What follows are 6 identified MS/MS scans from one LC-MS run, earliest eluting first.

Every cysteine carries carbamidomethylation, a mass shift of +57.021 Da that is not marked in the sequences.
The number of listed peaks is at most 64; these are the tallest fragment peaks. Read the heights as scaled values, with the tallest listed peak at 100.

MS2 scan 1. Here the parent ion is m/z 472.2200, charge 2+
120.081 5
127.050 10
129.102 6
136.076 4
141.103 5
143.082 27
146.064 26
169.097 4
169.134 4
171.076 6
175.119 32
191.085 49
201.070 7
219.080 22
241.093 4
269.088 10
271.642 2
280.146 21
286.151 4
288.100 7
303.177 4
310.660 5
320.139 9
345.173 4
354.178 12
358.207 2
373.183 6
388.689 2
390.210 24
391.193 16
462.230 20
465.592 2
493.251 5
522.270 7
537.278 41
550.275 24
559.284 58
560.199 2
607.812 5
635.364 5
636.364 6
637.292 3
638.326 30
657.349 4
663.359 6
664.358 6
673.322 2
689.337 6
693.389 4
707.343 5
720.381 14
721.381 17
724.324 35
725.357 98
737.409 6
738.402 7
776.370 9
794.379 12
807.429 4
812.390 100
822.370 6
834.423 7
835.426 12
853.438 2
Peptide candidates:
1) MSSTFSQR | 99%
Explained intensity: 51%
Source protein: U5 small nuclear ribonucleoprotein TSSC4 (TSSC4, Q9Y5U2)
Fragment matches: 812.390: y7+, 725.357: y6+, 191.085: a2+, 537.278: y4+, 175.119: y1+, 638.326: y5+, 390.210: y3+, 219.080: b2+, 354.178: y6-H2O++, 794.379: y7-H2O+, 288.100: b3-H2O+, 201.070: b2-H2O+, 373.183: y3-NH3+, 120.081: imm(F), 310.660: y5-H2O++, 707.343: y6-H2O+, 286.151: y2-NH3+, 303.177: y2+

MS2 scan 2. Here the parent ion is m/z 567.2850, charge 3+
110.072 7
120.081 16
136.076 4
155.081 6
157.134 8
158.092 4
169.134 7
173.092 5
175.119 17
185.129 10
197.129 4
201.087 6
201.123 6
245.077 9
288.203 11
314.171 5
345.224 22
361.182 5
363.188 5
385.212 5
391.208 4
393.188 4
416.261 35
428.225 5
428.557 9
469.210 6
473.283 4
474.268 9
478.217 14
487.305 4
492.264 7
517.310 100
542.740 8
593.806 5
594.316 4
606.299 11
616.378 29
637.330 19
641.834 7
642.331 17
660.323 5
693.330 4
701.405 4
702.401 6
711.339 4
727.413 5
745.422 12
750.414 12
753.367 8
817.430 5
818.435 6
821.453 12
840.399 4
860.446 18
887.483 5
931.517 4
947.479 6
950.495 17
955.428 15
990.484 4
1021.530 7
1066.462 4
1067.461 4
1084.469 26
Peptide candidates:
1) TPGHVNFSDEVTAGLR | 99%
Explained intensity: 63%
Source protein: 116 kDa U5 small nuclear ribonucleoprotein component (EFTUD2, Q15029)
Fragment matches: 517.310: y5+, 416.261: y4+, 616.378: y6+, 1084.469: b10+, 345.224: y3+, 860.446: y8+, 175.119: y1+, 120.081: imm(F), 955.428: b9+, 478.217: b9++, 745.422: y7+, 606.299: b6+, 288.203: y2+, 245.077: int DE, 542.740: b10++, 753.367: b7+, 110.072: imm(H), 155.081: int PG, 947.479: y9+, 469.210: b9-H2O++, 201.123: int VT, 173.092: int TA, 727.413: y7-H2O+, 391.208: int PGHV, 393.188: b4+, 840.399: b8+, 1067.461: b10-H2O+ M+1, 1066.462: b10-H2O+, 158.092: y1-NH3+

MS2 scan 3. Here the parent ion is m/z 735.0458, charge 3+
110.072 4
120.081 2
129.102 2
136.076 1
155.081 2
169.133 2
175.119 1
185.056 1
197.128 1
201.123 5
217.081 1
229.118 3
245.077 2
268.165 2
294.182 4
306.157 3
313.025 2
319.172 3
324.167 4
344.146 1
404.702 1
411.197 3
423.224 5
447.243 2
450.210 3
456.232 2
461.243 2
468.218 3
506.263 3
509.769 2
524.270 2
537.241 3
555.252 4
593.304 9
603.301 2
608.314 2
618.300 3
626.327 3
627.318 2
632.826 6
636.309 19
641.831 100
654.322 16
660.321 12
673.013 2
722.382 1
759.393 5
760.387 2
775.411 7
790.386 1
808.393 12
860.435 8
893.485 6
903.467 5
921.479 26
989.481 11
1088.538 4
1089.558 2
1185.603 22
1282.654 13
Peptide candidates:
1) SVHSGSVPGLPPVETVGFHGSR | 99%
Explained intensity: 93%
Source protein: U5 small nuclear ribonucleoprotein TSSC4 (TSSC4, Q9Y5U2)
Fragment matches: 641.831: y12++, 921.479: b10+, 1185.603: y11+, 636.309: b7-H2O+, 654.322: b7+, 1282.654: y12+, 808.393: b9+, 660.321: y6+, 989.481: y9+, 593.304: y11++, 860.435: y8+, 775.411: y15++, 893.485: a10+, 632.826: y12-H2O++, 201.123: int TV, 423.224: int PPVE, 759.393: y7+, 903.467: b10-H2O+, 555.252: b6+, 324.167: b3+, 1088.538: y10+, 110.072: imm(H), 294.182: int PPV, 306.157: b3-H2O+, 537.241: b6-H2O+, 450.210: b5-H2O+, 468.218: b5+, 411.197: b4+, 626.327: a7+, 319.172: y3+, 229.118: int VE, 456.232: y4+, 509.769: b11++, 155.081: int PG, 268.165: int PGL, 461.243: b10++, 603.301: y5+, 169.133: int VP-CO, 524.270: int PPVET, 673.013: y20+++, 120.081: imm(F), 175.119: y1+, 790.386: b9-H2O+, 197.128: int VP, 404.702: b9++

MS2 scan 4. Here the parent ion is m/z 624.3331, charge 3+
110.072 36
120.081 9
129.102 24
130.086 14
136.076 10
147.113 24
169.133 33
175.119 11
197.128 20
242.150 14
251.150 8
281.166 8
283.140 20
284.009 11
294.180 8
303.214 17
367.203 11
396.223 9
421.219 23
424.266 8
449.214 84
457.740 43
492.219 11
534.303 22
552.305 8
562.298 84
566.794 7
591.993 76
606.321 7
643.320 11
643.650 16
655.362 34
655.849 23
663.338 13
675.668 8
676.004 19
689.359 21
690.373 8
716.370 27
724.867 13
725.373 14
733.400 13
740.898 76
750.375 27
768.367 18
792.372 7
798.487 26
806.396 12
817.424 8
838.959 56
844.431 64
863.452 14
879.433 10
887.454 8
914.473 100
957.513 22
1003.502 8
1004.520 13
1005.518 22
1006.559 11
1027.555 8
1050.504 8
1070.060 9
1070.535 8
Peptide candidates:
1) (pyro)-QTVHLPGQLPQHEYLK | 99%
Explained intensity: 52%
Source protein: Pre-mRNA-processing-splicing factor 8 (PRPF8, Q6P2Q9)
Fragment matches: 914.473: y7+, 562.298: b5+, 449.214: b4+, 844.431: b8+, 457.740: y7++, 110.072: imm(H), 716.370: b7+, 147.113: y1+, 129.102: y1-H2O+, 421.219: a4+, 534.303: a5+, 957.513: b9+, 689.359: y5+, 283.140: int PGQ, 768.367: int PQHEYL, 242.150: int QL, 725.373: b13++ M+1, 130.086: y1-NH3+, 724.867: b13++, 806.396: b14++, 492.219: int PQHE, 136.076: imm(Y), 396.223: int LPGQ, 552.305: y4+, 1027.555: y8+, 817.424: y6+, 251.150: int HL

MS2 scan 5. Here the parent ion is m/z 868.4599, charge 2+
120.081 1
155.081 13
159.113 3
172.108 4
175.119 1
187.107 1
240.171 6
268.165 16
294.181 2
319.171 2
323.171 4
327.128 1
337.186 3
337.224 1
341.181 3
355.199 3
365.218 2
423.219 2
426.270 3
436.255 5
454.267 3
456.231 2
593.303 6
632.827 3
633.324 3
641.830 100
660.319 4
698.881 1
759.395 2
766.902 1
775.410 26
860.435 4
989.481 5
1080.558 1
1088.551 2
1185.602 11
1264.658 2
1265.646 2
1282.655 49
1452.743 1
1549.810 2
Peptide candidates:
1) SVPGLPPVETVGFHGSR | 99%
Explained intensity: 91%
Source protein: U5 small nuclear ribonucleoprotein TSSC4 (TSSC4, Q9Y5U2)
Fragment matches: 641.830: y12++, 1282.655: y12+, 775.410: y15++, 268.165: int PGL, 155.081: int PG, 1185.602: y11+, 593.303: y11++, 989.481: y9+, 436.255: b5-H2O+, 323.171: b4-H2O+, 860.435: y8+, 660.319: y6+, 454.267: b5+, 159.113: a2+, 426.270: a5+, 633.324: y12-H2O++ M+1, 341.181: b4+, 632.827: y12-H2O++, 365.218: int PGLP, 319.171: y3+, 1549.810: y15+, 759.395: y7+, 294.181: int PPV, 1088.551: y10+, 456.231: y4+, 187.107: b2+, 766.902: y15-NH3++, 120.081: imm(F), 175.119: y1+

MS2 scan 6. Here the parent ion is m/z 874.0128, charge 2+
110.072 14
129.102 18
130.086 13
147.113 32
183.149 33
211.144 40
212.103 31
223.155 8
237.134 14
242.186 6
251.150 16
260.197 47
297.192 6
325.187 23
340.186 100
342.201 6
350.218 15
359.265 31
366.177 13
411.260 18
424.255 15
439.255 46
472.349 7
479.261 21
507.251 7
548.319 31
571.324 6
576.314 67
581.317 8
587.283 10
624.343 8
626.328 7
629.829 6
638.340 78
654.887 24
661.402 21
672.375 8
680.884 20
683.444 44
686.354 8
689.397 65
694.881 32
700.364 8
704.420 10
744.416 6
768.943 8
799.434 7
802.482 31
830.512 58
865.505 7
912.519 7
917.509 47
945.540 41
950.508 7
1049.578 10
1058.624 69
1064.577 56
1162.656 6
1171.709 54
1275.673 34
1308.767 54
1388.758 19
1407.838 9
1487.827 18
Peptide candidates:
1) PLEVHLLDFPNIVIK | 99%
Explained intensity: 92%
Source protein: Pre-mRNA-processing-splicing factor 8 (PRPF8, Q6P2Q9)
Fragment matches: 340.186: b3+, 638.340: b11++, 1058.624: y9+, 576.314: b5+, 689.397: b6+, 830.512: y7+, 1064.577: b9+, 1308.767: y11+, 1171.709: y10+, 917.509: b8+, 260.197: y2+, 439.255: b4+, 683.444: y6+, 945.540: y8+, 211.144: b2+, 1275.673: b11+, 183.149: a2+, 694.881: b12++, 147.113: y1+, 548.319: a5+, 359.265: y3+, 802.482: b7+, 212.103: int PN, 654.887: y11++, 325.187: int PNI, 661.402: a6+, 479.261: int LEVH, 1388.758: b12+, 129.102: y1-H2O+, 411.260: a4+, 1487.827: b13+, 251.150: int HL, 424.255: int PNIV, 350.218: int VHL, 237.134: int VH, 110.072: imm(H), 366.177: int EVH, 130.086: y1-NH3+, 704.420: y12++, 1407.838: y12+, 581.317: b10++, 768.943: y13++, 223.155: int HL-CO, 472.349: y4+, 865.505: prec-NH3++, 629.829: b11-NH3++, 242.186: y2-H2O+, 342.201: int LEV, 744.416: b13++

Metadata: The sample derives from Homo sapiens. Fragmentation by HCD.